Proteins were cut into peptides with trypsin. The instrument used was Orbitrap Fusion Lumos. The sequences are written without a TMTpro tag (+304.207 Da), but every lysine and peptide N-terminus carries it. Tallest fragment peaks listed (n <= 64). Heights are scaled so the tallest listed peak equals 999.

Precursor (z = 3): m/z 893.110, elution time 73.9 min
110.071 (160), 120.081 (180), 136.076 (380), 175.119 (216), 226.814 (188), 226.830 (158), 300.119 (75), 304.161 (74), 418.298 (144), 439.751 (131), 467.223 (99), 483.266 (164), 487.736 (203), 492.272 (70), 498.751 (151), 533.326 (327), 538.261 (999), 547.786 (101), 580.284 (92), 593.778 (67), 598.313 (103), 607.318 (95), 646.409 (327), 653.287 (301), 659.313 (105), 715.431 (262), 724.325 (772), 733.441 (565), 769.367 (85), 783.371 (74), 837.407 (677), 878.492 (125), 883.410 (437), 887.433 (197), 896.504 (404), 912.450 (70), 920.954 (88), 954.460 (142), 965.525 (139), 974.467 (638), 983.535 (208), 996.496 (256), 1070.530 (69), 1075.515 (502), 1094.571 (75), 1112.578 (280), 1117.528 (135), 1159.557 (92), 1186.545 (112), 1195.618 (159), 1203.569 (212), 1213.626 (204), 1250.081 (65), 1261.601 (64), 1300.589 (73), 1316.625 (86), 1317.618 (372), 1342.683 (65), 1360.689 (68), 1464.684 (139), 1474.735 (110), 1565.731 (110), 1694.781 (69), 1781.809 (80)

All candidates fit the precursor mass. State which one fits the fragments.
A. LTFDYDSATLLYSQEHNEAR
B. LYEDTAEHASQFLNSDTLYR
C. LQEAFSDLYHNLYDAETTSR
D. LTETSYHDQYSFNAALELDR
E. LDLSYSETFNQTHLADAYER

Answer: E
Matches (b and y ions) = 3 for A, 2 for B, 2 for C, 2 for D and 30 for E.

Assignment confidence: confident
Peaks accounted for:
110.071: imm(H)
120.081: imm(F)
136.076: imm(Y)
175.119: y1
304.161: y2
418.298: b1
467.223: y3
487.736: y8^2+
533.326: b2
538.261: y4
593.778: y10-NH3^2+
646.409: b3
653.287: y5
659.313: y11^2+
715.431: b4-H2O
724.325: y6
733.441: b4
783.371: y13^2+
837.407: y7
878.492: b5-H2O
887.433: precursor-NH3^3+
896.504: b5
920.954: b13^2+
965.525: b6-H2O
974.467: y8
983.535: b6
1070.530: b16^2+
1075.515: y9
1094.571: b7-H2O
1112.578: b7
1186.545: y10-NH3
1195.618: b8-H2O
1203.569: y10
1213.626: b8
1300.589: y11-NH3
1317.618: y11
1342.683: b9-H2O
1360.689: b9
1464.684: y12
1474.735: b10
1565.731: y13
1694.781: y14
1781.809: y15